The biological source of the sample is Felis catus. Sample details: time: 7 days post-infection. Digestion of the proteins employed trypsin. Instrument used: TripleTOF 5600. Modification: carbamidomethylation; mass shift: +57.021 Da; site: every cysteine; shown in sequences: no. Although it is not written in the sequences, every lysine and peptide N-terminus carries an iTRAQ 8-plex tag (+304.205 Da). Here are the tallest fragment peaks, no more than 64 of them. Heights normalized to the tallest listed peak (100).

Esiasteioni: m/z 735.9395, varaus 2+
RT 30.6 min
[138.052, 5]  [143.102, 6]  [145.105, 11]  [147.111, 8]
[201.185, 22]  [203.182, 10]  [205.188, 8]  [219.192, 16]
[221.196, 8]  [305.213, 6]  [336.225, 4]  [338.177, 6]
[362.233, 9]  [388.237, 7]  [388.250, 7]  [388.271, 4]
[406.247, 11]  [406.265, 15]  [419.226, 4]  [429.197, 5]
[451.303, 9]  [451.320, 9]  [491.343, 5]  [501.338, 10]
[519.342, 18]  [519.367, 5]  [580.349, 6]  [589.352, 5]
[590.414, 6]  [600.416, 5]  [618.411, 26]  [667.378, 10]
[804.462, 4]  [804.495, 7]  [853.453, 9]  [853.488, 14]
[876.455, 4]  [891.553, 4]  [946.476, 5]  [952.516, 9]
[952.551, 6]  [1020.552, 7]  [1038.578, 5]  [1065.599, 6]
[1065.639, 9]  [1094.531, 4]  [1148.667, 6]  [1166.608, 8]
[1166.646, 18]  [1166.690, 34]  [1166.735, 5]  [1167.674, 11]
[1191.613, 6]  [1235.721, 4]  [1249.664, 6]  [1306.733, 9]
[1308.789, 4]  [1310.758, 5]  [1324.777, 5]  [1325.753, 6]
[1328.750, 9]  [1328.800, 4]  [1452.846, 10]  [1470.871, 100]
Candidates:
- TLVWSEK | 0.95
Modifications: only the fixed ones
Elemental formula: C54[13C]14H111N15[15N]2O18
Calculated monoisotopic mass: 1469.8703 Da
Error: -4.0 ppm
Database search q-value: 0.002
Source protein: Leukotriene A(4) hydrolase (LTA4H, A0ABI7XWI5)
Taxon: Felis catus
Measured neutral mass: 1469.864 Da
Order not shown by the fragments: S5-E6
Explained peaks: 618.41 -> b3; 519.34 -> b2; 406.27 -> b1; 853.49 -> y4; 501.34 -> b2-18; 451.32 -> y1; 1065.64 -> y6; 804.50 -> b4; 1020.55 -> b6; 305.21 -> cleaved tag; 952.55 -> y5; 590.41 -> a3; 491.34 -> a2